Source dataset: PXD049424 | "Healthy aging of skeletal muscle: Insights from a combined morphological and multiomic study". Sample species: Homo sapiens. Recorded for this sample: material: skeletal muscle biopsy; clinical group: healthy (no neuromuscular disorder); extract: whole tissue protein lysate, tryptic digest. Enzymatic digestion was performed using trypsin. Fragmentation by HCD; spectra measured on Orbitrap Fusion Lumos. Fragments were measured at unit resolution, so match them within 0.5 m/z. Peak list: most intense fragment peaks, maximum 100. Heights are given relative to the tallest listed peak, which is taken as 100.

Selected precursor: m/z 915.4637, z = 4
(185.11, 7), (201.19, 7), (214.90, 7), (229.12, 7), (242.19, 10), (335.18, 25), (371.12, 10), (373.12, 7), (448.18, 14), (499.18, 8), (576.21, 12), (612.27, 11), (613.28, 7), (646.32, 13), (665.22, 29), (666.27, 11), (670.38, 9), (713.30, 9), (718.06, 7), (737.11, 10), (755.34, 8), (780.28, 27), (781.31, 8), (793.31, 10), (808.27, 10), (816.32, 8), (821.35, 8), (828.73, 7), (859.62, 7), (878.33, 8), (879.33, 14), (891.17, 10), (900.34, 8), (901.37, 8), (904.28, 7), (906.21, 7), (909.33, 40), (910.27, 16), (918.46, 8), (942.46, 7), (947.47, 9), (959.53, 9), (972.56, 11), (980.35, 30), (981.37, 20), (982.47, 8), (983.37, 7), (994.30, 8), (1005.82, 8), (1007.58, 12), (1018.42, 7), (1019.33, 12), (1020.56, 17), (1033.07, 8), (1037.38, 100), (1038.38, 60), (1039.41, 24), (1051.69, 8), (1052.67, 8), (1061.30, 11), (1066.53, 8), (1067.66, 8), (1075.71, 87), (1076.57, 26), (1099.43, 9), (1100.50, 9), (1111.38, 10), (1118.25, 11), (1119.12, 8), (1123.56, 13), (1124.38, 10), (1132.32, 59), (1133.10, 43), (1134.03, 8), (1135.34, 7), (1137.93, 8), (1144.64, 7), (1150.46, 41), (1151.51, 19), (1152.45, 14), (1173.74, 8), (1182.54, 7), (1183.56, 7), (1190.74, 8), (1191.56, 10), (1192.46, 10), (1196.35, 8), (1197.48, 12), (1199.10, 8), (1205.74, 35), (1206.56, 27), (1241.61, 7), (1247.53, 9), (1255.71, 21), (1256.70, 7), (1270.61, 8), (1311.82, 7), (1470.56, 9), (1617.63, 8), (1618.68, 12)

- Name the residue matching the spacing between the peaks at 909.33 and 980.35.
  Observed difference: 71.02. Matching residue: alanine (A). Residue mass: 71.04.

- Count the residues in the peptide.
  The peptide has 33 residues.

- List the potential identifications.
  AAVEQLTEEQKNEFKAAFDIFVLGAEDGC(cam)ISTK (90%)

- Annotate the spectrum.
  {"242.19": "b3", "335.18": "y3", "371.12": "b4", "448.18": "y4", "499.18": "b5", "612.27": "b6", "665.22": "y6", "666.27": "y6 iso1", "713.30": "b7", "780.28": "y7", "781.31": "y7 iso1", "909.33": "y8", "910.27": "y8 iso1", "980.35": "y9", "981.37": "y9 iso1", "1019.33": "y10-H2O", "1037.38": "y10", "1038.38": "y10 iso1", "1066.53": "b19-H2O++", "1075.71": "b19++", "1099.43": "b10", "1132.32": "b20++", "1137.93": "b31+++", "1150.46": "y11", "1151.51": "y11 iso1", "1205.74": "b21++", "1311.82": "b23++", "1470.56": "b13", "1617.63": "b14"}

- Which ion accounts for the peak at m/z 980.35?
  You are looking at y9 at m/z 980.35, which corresponds to the last 9 residues (AEDGCISTK), charge 1+.

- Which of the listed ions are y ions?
  y3, y4, y6, y7, y8, y9, y10 and y11.

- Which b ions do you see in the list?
  b3, b4, b5, b6, b7, b10, b13, b14, b19, b20, b21, b23 and b31.

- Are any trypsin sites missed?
  2, on the C-terminal side of K11 and K15.